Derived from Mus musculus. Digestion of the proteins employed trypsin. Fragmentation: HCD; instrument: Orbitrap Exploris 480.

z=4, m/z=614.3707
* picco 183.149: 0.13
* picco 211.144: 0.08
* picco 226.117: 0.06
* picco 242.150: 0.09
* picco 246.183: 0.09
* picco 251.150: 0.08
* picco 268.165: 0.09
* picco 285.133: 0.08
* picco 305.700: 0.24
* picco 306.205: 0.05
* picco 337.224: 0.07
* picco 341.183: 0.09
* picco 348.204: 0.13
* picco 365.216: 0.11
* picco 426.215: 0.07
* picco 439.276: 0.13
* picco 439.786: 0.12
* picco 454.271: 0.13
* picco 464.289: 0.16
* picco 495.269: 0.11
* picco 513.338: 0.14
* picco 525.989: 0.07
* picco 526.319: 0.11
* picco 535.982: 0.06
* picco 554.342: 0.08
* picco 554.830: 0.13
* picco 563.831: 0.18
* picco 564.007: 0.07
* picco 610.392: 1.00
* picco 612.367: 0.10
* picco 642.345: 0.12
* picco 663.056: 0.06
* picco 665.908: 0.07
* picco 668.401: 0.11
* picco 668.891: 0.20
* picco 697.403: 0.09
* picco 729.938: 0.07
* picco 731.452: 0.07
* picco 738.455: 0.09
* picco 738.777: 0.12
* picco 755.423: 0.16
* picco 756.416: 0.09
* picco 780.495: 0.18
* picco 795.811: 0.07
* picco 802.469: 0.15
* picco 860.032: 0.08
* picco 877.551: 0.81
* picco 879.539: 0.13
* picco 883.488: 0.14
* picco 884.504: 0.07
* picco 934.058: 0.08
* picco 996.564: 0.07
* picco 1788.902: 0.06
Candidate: AGLPLHFFIKPDKLPGLPGPLVK - confident
Monoisotopic mass: 2453.4563 Da
Error: -1.0 ppm
Matched intensity: 64%
Protein match: Macrophage-expressed gene 1 protein (Mpeg1, A1L314)
Position in protein: 306-328
Species: Mus musculus
Neutral mass: 2453.454 Da
Peak identities:
| m/z | ion |
|---|---|
| 610.392 | y6+ |
| 877.551 | y9+ |
| 305.700 | y6++ |
| 780.495 | y8+ |
| 464.289 | int(PGPLV) |
| 755.423 | int(PLHFFI) |
| 883.488 | b8+ |
| 513.338 | y5+ |
| 348.204 | int(PLH) |
| 439.276 | y9++ |
| 183.149 | int(LP-CO) |
| 642.345 | int(PLHFF) |
| 365.216 | int(PGLP) |
| 668.401 | y18+++ |
| 495.269 | int(PLHF) |
| 246.183 | y2+ |
| 341.183 | int(KPD) |
| 738.455 | y20+++ |
| 242.150 | b3+ |
| 268.165 | int(GLP) |
| 860.032 | y16++ |
| 285.133 | int(HF) |
| 251.150 | int(LH) |
| 211.144 | int(LP) |
| 996.564 | b9+ |
| 665.908 | y13++ |